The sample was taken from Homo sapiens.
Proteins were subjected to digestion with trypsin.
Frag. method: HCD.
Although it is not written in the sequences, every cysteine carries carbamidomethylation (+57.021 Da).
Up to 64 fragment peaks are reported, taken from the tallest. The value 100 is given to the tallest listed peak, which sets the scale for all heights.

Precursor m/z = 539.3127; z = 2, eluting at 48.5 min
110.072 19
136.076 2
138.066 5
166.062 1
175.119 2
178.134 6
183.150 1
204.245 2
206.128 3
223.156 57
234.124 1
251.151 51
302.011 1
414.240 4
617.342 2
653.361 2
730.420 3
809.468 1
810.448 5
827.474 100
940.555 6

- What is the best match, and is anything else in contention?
  1. HLPLTNNIR | near certain, 99%

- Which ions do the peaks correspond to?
  - imm H, 110.072
- y1, 175.119
- a2, 223.156
- b2, 251.151
- y7++, 414.240
- y5, 617.342
- PLTNNI internal, 653.361
- y6, 730.420
- y7-H2O, 809.468
- y7-NH3, 810.448
- y7, 827.474
- y8, 940.555

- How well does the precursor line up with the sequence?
  The calculated m/z comes out at 539.3118, for an error of +1.6 ppm.

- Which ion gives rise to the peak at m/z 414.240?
  Peak at m/z 414.240, assigned y7++: the last 7 residues (PLTNNIR), charge 2+.

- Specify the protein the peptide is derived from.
  Titin (TTN, Q8WZ42), residues 2658 to 2666.